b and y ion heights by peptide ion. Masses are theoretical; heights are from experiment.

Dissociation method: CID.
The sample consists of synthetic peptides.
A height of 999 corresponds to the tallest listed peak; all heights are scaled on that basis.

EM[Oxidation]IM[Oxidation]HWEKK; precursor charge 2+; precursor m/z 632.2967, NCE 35
275.208 435 y2
277.085 43 b2
364.198 11 y5²⁺
390.169 39 b3
404.250 76 y3
430.675 14 b6²⁺
437.716 33 y6²⁺
494.258 88 y7²⁺
495.196 28 b7²⁺
537.205 62 b4
559.244 999 b8²⁺
590.330 292 y4
674.264 107 b5
727.389 231 y5
860.343 106 b6
874.424 163 y6
987.508 174 y7
989.386 802 b7
1117.480 347 b8
1134.543 9 y8

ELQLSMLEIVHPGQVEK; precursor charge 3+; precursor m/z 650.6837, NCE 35
243.134 12 b2
252.145 1 y4²⁺
276.155 2 y2
329.182 4 y6²⁺
371.193 17 b3
375.224 2 y3
397.711 48 y7²⁺
447.246 19 y8²⁺
484.277 13 b4
503.788 84 y9²⁺
560.304 9 y5
568.309 140 y10²⁺
624.851 297 y11²⁺
647.347 1 b11²⁺
657.357 19 y6
690.371 358 y12²⁺
702.349 10 b6
733.887 999 y13²⁺
788.414 14 b14²⁺
790.429 467 y14²⁺
794.416 9 y7
815.433 6 b7
837.948 3 b15²⁺
854.459 185 y15²⁺
893.484 9 y8
902.469 29 b16²⁺
911.001 5 y16²⁺
944.476 5 b8
1006.568 1 y9
1057.560 2 b9
1135.611 1 y10
1156.628 1 b10
1248.695 1 y11
1575.820 1 b14

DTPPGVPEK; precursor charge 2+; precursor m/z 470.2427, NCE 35
147.113 1 y1
217.082 61 b2
276.155 1 y2
314.135 2 b3
362.205 999 y7²⁺
373.208 45 y3
411.187 4 b4
412.729 4 y8²⁺
529.298 8 y5
567.277 23 b6
626.351 46 y6
664.330 1 b7
723.404 197 y7
793.373 5 b8

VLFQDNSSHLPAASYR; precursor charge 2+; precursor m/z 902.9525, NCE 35
338.182 11 y2
360.228 5 b3
425.214 45 y3
457.746 2 y8²⁺
488.287 4 b4
496.251 32 y4
501.262 2 y9²⁺
544.778 3 y10²⁺
567.289 21 y5
571.285 1 b10²⁺
601.799 24 y11²⁺
603.314 25 b5
619.812 1 b11²⁺
655.330 2 b12²⁺
659.313 20 y12²⁺
664.341 999 y6
717.357 8 b6
723.342 33 y13²⁺
734.365 1 b14²⁺
777.425 215 y7
796.876 258 y14²⁺
804.389 9 b7
815.897 1 b15²⁺
853.418 38 y15²⁺
891.421 4 b8
914.484 115 y8
1001.516 94 y9
1028.480 187 b9
1088.548 81 y10
1141.564 648 b10
1202.591 142 y11
1238.616 8 b11
1309.654 34 b12
1317.618 84 y12
1380.691 64 b13
1445.677 25 y13
1467.723 16 b14
1592.745 19 y14
1630.786 18 b15
1705.829 1 y15

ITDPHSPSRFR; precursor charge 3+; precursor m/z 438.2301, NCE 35
175.119 17 y1
215.139 66 b2
283.164 3 y4²⁺
326.158 9 b6²⁺
330.166 30 b3
331.690 15 y5²⁺
374.685 1 b7²⁺
375.206 35 y6²⁺
427.219 78 b4
443.736 25 y7²⁺
478.288 4 y3
492.262 999 y8²⁺
496.251 2 b9²⁺
549.776 430 y9²⁺
564.278 5 b5
569.786 7 b10²⁺
600.299 372 y10²⁺
651.310 4 b6
662.373 5 y5
748.362 1 b7
749.405 2 y6
835.394 1 b8
983.517 1 y8

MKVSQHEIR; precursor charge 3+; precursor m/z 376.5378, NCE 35
175.119 37 y1
180.109 1 b3²⁺
209.126 8 y3²⁺
260.143 62 b2
277.656 74 y4²⁺
287.655 18 b5²⁺
288.203 94 y2
356.184 112 b6²⁺
359.211 176 b3
385.201 88 y6²⁺
417.246 76 y3
420.705 54 b7²⁺
434.735 999 y7²⁺
446.243 11 b4
477.247 11 b8²⁺
498.783 344 y8²⁺
554.305 56 y4
574.302 11 b5
682.363 9 y5
711.361 2 b6
769.395 10 y6
868.464 2 y7

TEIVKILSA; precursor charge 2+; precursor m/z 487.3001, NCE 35
177.087 108 y2
231.098 647 b2
290.171 20 y3
342.718 3 b6²⁺
344.182 212 b3
372.255 54 y7²⁺
399.260 15 b7²⁺
403.255 20 y4
436.776 6 y8²⁺
443.250 235 b4
531.350 207 y5
571.345 14 b5
630.419 449 y6
684.429 39 b6
743.503 999 y7
797.513 249 b7
872.545 6 y8
884.545 37 b8

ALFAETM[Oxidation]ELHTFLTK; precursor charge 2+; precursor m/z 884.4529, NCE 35
248.160 29 y2
332.197 170 b3
361.245 214 y3
403.234 81 b4
430.255 27 y7²⁺
508.313 319 y4
532.277 116 b5
568.294 51 y9²⁺
580.276 28 b10²⁺
609.361 631 y5
618.818 143 y10²⁺
633.324 213 b6
683.340 192 y11²⁺
704.334 68 b12²⁺
718.858 543 y12²⁺
746.420 811 y6
760.876 413 b13²⁺
780.360 103 b7
792.392 999 y13²⁺
811.400 393 b14²⁺
848.934 255 y14²⁺
859.504 434 y7
909.402 153 b8
988.546 335 y8
1022.486 210 b9
1135.582 318 y9
1159.545 351 b10
1236.629 673 y10
1260.593 232 b11
1365.672 326 y11
1407.661 208 b12
1436.709 107 y12
1520.745 393 b13
1583.777 39 y13
1621.793 90 b14